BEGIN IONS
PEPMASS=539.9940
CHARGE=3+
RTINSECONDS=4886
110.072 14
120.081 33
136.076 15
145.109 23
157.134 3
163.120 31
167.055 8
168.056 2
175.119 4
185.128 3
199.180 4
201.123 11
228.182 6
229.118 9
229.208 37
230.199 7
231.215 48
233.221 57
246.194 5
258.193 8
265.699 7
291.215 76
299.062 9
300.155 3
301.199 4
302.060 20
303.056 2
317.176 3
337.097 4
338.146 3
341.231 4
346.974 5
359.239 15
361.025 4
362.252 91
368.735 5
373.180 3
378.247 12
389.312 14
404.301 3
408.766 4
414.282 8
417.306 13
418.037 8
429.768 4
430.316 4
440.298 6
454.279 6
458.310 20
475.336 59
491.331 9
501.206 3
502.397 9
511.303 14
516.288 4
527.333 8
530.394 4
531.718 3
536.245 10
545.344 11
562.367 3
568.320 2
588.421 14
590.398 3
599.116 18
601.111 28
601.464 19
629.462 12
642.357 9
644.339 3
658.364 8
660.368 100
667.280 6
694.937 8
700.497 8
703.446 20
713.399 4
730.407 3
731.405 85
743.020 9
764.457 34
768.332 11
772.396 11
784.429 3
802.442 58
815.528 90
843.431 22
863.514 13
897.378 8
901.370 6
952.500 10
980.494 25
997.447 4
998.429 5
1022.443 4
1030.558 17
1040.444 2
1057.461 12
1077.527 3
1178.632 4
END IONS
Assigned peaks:
y1+	291.215
y2+	362.252
y3+	475.336
y4+	588.421
y5+	703.446
y6++	408.766
b1+	258.193
b2+	359.239
b3+	458.310
b4+	545.344
b5+	660.368
b6+	731.405
b7+	802.442
b9+	1030.558
b2-H2O+	341.231
b3-H2O+	440.298
b4-H2O+	527.333
b5-H2O+	642.357
b6-H2O+	713.399
b7-H2O+	784.429
a1+	230.199
a3+	430.316
internal AL-CO	157.134
internal AL	185.128
internal TV	201.123
internal LD	229.118
internal ALD	300.155
intact tag	145.109
Ranking: {"(+144.10)-LTVSDAALDIIAK(+144.10)": "99%"}
Mods: an iTRAQ 4-plex tag on the N-terminus and an iTRAQ 4-plex tag on K13
Formula: C67[13C]6H128N16[15N]2O22
Explained intensity: 44%
Bonds covered: 12 of 12
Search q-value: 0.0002
Protein: Chaperone protein ClpB (clpB, A0AB74EGG2)
Organism: Neisseria gonorrhoeae
Observed mass: 1616.960 Da
Further peaks fit a co-eluting peptide: (+144.10)-QLEEAGAHVVYGVFGYK(+144.10), 4+, precursor 539.54. Ions: y2+ 454.279, y3+ 511.303, b4+ 644.339, y4+ 658.364, b6+ 772.396, b7+ 843.431, b8+ 980.494, b10+ 1178.632

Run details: The sample was obtained from Neisseria gonorrhoeae. Conditions of this sample: material: cells; medium: GC agar; time: 20 h growth; extract: whole-cell lysate, tryptic peptides; itraq channels: reference strain ATCC 49226 (114) and three cephalosporin-resistant clinical isolates (115, 116, 117). The protease here was trypsin. Measurements were performed with Q Exactive as the instrument.